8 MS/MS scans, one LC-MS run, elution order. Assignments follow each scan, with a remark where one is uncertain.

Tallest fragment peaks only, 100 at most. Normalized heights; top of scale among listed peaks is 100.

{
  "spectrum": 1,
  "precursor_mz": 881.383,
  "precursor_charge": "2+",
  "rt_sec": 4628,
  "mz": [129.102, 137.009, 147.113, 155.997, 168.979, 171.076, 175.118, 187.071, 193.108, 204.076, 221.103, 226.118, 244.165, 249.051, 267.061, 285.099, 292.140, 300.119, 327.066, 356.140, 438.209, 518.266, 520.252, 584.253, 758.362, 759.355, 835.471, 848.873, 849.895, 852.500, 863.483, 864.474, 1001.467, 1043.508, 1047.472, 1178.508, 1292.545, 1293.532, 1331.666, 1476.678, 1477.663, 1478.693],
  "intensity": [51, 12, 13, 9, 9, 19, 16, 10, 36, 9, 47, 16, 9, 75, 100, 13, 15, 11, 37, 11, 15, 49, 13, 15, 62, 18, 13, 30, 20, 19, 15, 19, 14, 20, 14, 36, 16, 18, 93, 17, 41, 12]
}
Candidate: HM[Oxidation]ALDMGN[Deamidated]EIDTQNR
ID confidence: 90%
Assigned peaks: 175.118 y_1 | 221.103 b_2-CH4SO | 285.099 b_2 | 292.140 b_3-CH4SO | 356.140 b_3 | 438.209 y_7++ | 518.266 y_4 | 520.252 b_5-CH4SO | 584.253 b_5 | 1047.472 y_9 | 1178.508 y_10 | 1293.532 y_11 | 1477.663 y_13

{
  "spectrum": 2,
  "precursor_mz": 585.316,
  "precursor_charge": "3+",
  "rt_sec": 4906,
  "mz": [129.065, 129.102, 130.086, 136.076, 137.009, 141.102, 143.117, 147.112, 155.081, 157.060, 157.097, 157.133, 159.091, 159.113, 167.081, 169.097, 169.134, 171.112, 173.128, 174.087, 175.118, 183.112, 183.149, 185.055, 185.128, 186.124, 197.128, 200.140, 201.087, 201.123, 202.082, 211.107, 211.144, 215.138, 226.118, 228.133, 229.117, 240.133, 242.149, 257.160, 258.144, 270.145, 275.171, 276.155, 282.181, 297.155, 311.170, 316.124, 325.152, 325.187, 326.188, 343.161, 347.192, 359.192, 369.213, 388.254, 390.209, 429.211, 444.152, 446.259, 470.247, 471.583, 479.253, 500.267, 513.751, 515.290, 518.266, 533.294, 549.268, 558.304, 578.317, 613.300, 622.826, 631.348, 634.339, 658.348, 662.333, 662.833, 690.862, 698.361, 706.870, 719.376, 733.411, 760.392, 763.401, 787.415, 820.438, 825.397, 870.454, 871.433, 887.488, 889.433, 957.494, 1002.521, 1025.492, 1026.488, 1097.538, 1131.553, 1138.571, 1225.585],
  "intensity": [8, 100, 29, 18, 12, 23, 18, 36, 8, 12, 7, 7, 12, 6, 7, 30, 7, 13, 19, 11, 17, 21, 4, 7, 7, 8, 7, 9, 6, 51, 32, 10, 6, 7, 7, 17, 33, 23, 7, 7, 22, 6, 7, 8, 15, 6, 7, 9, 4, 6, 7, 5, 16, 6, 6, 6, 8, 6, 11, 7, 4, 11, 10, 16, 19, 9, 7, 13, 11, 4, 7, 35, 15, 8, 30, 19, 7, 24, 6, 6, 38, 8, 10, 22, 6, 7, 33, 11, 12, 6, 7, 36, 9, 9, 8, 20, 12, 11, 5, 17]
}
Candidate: EVLPALEN[Deamidated]NKEQIQK
ID confidence: 80%
Could also be: EVLPALENN[Deamidated]KEQIQK (10%); EVLPALENNKEQ[Deamidated]IQK (5%)
Too few site-determining ions to place the modification firmly.
Assigned peaks (top candidate): 129.102 y_1-H2O | 130.086 y_1-NH3 | 147.112 y_1 | 201.123 a_2 | 211.107 b_2-H2O | 229.117 b_2 | 257.160 y_2-H2O | 258.144 y_2-NH3 | 275.171 y_2 | 282.181 int LPA | 388.254 y_3 | 471.583 y_12+++ | 622.826 y_10++ | 658.348 y_11++ | 698.361 y_12-NH3++ | 706.870 y_12++ | 763.401 y_13++ | 870.454 y_7-NH3 | 887.488 y_7 | 1002.521 y_8 | 1131.553 y_9

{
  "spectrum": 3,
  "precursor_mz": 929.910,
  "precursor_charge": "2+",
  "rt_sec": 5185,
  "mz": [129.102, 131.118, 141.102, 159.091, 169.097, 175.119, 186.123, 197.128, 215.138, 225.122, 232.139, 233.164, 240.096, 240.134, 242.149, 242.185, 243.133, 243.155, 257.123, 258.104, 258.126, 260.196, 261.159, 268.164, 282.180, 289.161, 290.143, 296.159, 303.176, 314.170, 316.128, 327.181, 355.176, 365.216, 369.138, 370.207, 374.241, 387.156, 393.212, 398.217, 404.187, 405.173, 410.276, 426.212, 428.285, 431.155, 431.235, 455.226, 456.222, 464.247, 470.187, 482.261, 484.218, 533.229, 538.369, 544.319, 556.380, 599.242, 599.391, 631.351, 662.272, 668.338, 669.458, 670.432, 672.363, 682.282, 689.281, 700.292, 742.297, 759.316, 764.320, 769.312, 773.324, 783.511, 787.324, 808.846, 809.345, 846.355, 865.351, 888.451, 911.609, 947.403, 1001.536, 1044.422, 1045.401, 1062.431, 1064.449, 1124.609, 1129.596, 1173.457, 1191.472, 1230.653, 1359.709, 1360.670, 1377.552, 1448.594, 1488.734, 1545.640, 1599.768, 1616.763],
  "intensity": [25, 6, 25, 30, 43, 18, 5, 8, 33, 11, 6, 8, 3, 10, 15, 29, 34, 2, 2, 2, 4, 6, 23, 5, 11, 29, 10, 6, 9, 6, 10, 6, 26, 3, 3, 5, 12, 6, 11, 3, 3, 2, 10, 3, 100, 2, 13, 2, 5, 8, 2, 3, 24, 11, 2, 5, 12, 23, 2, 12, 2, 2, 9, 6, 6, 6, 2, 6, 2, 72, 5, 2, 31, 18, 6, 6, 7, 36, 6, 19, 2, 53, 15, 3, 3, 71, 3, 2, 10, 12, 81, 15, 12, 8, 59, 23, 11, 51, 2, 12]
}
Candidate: ELAPAWEDTSPEQ[Deamidated]DNR
ID confidence: 85%
Could also be: ELAPAWEDTSPEQDN[Deamidated]R (15%)
Too few site-determining ions to place the modification firmly.
Assigned peaks (top candidate): 141.102 int AP-CO | 159.091 imm W | 169.097 int AP | 175.119 y_1 | 215.138 a_2 | 225.122 b_2-H2O | 240.134 int APA | 243.133 b_2 | 282.180 int LAP | 289.161 y_2 | 296.159 b_3-H2O | 314.170 b_3 | 316.128 int WE | 355.176 int PAW | 393.212 b_4-H2O | 404.187 y_3 | 426.212 int APAW | 431.155 int WED | 464.247 b_5-H2O | 482.261 b_5 | 484.218 int PAWE | 533.229 y_4 | 599.242 int PAWED | 662.272 y_5 | 668.338 b_6 | 689.281 y_11++ | 700.292 int PAWEDT | 742.297 y_6-NH3 | 764.320 y_13-H2O++ | 773.324 y_13++ | 808.846 y_14++ | 809.345 y_14++ M+1 | 846.355 y_7 | 947.403 y_8 | 1044.422 y_9-H2O | 1045.401 y_9-NH3 | 1062.431 y_9 | 1173.457 y_10-H2O | 1191.472 y_10 | 1377.552 y_11 | 1448.594 y_12 | 1545.640 y_13

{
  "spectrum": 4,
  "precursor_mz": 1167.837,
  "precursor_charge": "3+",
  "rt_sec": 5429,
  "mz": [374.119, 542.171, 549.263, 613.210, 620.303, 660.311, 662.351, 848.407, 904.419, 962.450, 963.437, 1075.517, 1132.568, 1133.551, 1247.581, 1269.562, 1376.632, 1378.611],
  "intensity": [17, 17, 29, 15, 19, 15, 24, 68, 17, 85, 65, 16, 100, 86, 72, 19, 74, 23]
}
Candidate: EDEEGAFGEHGSQGTYSNTKEN[Deamidated]GINGELTSADR picked at isotope +1
ID confidence: 55%
Could also be: EDEEGAFGEHGSQGTYSNTKENGIN[Deamidated]GELTSADR picked at isotope +1 (30%)
Assigned peaks (top candidate): 374.119 b_3 | 542.171 b_5-H2O | 549.263 y_5 | 613.210 b_6-H2O | 662.351 y_6 | 848.407 y_8 | 962.450 y_9 | 1132.568 y_11 | 1247.581 y_12 | 1376.632 y_13

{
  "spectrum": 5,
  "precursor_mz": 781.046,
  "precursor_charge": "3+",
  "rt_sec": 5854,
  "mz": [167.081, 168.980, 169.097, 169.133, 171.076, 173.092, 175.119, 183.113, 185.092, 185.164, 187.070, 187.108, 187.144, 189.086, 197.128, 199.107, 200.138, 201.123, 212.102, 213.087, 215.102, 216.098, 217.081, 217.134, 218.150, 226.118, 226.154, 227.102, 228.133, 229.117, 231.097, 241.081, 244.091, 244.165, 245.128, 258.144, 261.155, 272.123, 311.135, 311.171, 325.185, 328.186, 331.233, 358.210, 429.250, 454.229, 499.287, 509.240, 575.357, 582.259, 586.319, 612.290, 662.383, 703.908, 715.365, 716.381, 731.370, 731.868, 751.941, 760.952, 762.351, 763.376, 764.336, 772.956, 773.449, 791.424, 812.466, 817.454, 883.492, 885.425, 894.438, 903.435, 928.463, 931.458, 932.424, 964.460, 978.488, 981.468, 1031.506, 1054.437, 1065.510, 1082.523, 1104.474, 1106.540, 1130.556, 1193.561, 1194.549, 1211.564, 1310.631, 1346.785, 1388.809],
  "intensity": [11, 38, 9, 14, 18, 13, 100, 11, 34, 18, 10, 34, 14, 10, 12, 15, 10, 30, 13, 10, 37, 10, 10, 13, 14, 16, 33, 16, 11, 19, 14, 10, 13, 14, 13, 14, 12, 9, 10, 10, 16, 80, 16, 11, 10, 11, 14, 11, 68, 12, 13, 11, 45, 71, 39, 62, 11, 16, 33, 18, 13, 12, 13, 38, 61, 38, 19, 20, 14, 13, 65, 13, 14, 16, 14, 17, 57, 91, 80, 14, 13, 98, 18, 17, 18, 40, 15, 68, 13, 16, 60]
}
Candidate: VKATGEESTQVETSCESPFLAK
ID confidence: 99%
Assigned peaks: 200.138 y_2-H2O | 201.123 y_2-NH3 | 218.150 y_2 | 331.233 y_3 | 358.210 int PFL | 429.250 int PFLA | 575.357 y_5 | 586.319 b_6 | 662.383 y_6 | 715.365 b_7 | 791.424 y_7 | 885.425 b_9-H2O | 894.438 y_8 | 903.435 b_9 | 932.424 b_18++ | 964.460 y_9-NH3 | 981.468 y_9 | 1031.506 b_10 | 1065.510 y_10-NH3 | 1082.523 y_10 | 1130.556 b_11 | 1193.561 y_11-H2O | 1194.549 y_11-NH3 | 1211.564 y_11 | 1310.631 y_12

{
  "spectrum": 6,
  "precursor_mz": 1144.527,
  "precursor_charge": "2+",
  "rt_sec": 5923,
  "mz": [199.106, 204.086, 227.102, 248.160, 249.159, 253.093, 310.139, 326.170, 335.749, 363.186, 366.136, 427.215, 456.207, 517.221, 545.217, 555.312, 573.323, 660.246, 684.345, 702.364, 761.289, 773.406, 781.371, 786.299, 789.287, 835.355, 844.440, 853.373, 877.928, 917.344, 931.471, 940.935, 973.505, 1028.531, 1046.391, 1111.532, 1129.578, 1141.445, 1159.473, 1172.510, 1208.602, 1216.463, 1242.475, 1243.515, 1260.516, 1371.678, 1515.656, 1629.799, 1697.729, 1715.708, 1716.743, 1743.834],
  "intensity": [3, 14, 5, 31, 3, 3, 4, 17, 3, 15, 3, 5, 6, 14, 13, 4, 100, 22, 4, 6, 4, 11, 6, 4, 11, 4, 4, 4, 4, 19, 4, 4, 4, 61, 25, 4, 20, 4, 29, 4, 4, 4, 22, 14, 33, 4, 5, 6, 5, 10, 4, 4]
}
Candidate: MEFHDQ[Deamidated]QELTPSAAEPLDTK
ID confidence: 95%
Assigned peaks: 199.106 int TP | 227.102 int EP | 248.160 y_2 | 253.093 int HD | 326.170 int PLD | 363.186 y_3 | 427.215 int PLDT | 456.207 int PSAAE | 517.221 a_4 | 545.217 b_4 | 555.312 y_5-H2O | 573.323 y_5 | 660.246 b_5 | 684.345 y_6-H2O | 702.364 y_6 | 761.289 a_6 | 773.406 y_7 | 789.287 b_6 | 844.440 y_8 | 917.344 b_7 | 931.471 y_9 | 940.935 y_17++ | 1028.531 y_10 | 1046.391 b_8 | 1129.578 y_11 | 1141.445 b_9-H2O | 1159.473 b_9 | 1243.515 b_10-NH3 | 1260.516 b_10 | 1371.678 y_13 | 1515.656 b_13 | 1697.729 b_15-H2O | 1715.708 b_15 | 1743.834 y_16

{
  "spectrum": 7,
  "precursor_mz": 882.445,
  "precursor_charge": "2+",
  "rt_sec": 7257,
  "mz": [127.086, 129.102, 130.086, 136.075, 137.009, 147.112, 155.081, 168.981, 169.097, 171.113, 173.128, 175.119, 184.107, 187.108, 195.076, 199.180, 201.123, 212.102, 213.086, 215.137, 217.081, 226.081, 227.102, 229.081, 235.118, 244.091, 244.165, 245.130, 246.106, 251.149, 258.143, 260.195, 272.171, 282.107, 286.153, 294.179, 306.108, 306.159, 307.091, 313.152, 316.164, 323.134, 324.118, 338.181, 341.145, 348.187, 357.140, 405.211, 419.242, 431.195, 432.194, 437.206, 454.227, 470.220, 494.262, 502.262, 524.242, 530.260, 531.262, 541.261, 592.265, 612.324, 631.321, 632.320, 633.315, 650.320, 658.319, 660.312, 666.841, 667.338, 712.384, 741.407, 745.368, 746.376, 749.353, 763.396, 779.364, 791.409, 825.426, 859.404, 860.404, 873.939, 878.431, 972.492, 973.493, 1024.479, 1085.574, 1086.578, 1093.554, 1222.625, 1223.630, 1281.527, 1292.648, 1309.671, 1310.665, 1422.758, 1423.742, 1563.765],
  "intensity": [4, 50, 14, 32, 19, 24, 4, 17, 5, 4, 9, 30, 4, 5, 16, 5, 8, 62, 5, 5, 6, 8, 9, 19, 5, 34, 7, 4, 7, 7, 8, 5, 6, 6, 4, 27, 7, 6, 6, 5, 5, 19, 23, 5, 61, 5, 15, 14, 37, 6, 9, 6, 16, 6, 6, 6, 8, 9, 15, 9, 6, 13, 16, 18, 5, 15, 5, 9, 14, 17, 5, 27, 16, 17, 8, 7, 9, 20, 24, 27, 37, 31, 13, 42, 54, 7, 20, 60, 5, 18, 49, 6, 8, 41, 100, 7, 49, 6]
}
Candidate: NPEISHLLN[Deamidated]NPDIMR
ID confidence: 95%
Assigned peaks: 173.128 int IS-CO | 175.119 y_1 | 184.107 a_2 | 195.076 b_2-NH3 | 201.123 int IS | 212.102 b_2 | 213.086 int PD | 227.102 int PE | 251.149 int HL | 306.159 y_2 | 313.152 a_3 | 323.134 b_3-H2O | 324.118 b_3-NH3 | 341.145 b_3 | 419.242 y_3 | 437.206 b_4-NH3 | 454.227 b_4 | 524.242 b_5-NH3 | 541.261 b_5 | 612.324 y_10++ | 631.321 y_5 | 660.312 b_6-H2O | 712.384 y_12++ | 745.368 y_6 | 791.409 b_7 | 825.426 y_14++ | 860.404 y_7 | 873.939 parent-NH3++ | 973.493 y_8 | 1086.578 y_9 | 1223.630 y_10 | 1292.648 y_11-H2O | 1310.665 y_11 | 1423.742 y_12

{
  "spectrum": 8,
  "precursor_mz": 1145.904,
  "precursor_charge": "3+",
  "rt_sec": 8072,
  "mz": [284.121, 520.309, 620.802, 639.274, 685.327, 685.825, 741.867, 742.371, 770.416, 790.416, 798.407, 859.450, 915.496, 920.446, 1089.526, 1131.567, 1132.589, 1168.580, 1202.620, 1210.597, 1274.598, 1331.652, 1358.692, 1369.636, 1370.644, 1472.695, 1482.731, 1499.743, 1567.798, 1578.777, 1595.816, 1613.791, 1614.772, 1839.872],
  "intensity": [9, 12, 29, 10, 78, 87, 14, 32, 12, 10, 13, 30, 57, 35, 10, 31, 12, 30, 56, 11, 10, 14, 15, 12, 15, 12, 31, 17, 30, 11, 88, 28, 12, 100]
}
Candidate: RLPHNATTGYEELLPEGGPAEATDGSGALQGGLR picked at isotope +1
ID confidence: 90%
Assigned peaks: 284.121 int PEG | 620.802 b_11++ | 685.327 b_12++ | 685.825 b_12++ M+1 | 741.867 b_13++ | 742.371 b_13++ M+1 | 798.407 b_14++ | 915.496 y_10 | 920.446 y_20++ | 1089.526 y_23-NH3++ | 1131.567 y_12 | 1202.620 y_13 | 1331.652 y_14 | 1369.636 b_12 | 1370.644 b_12 M+1 | 1482.731 b_13 | 1499.743 y_16 | 1578.777 b_14-NH3 | 1595.816 b_14 | 1613.791 y_18 | 1839.872 y_20

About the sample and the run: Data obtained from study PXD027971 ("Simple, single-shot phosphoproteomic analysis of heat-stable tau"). The study covers Macaca mulatta and Rattus norvegicus. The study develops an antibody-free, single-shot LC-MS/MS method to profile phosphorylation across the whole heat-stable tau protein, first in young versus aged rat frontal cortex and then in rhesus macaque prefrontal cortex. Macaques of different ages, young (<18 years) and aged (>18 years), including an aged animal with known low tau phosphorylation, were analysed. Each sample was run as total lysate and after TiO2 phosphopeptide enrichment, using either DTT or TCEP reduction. The sample: material: dorsolateral prefrontal cortex; time: 15.5 years of age; age group: young; extract: heat-stable fraction, total lysate (unenriched). Digestion protease: trypsin. The mass spectrometer was Q Exactive.